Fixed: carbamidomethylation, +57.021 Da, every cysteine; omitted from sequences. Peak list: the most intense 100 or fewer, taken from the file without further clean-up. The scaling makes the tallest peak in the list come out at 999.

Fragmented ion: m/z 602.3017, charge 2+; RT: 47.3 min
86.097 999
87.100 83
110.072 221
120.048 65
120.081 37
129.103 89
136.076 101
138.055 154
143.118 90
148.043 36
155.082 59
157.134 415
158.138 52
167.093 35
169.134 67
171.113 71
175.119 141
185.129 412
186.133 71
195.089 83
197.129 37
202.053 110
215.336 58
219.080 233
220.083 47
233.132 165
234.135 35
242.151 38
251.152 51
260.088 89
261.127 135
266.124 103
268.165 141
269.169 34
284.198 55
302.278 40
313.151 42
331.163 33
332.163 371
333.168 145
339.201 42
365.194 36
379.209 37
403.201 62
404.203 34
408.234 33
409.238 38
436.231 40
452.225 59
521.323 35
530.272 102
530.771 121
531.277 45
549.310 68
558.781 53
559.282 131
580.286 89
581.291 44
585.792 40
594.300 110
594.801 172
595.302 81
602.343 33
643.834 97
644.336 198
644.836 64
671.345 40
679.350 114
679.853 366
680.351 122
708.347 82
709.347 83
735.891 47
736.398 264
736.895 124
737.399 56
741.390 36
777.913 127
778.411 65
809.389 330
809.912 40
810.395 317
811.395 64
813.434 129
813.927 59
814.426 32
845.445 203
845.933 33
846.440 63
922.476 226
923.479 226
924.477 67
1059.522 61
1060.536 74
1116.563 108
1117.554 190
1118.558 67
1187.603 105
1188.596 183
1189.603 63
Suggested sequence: SDGVGSLNLEGR (0.70)
Labelled peaks: 86.097 [immonium L/I] | 87.100 [immonium L/I isotope] | 175.119 [y1] | 260.088 [b3] | 558.781 [y11++] | 845.445 [y8] | 1116.563 [y11]

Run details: The biological source of the sample is Ectocarpus siliculosus. Experimental condition: strain: Ec32; material: histones from isolated nuclei; extract: acid-extracted histones, SDS-PAGE gel band, protease digest. The digestion used trypsin. The measurements used Q Exactive HF-X as the mass spectrometer and HCD for fragmentation.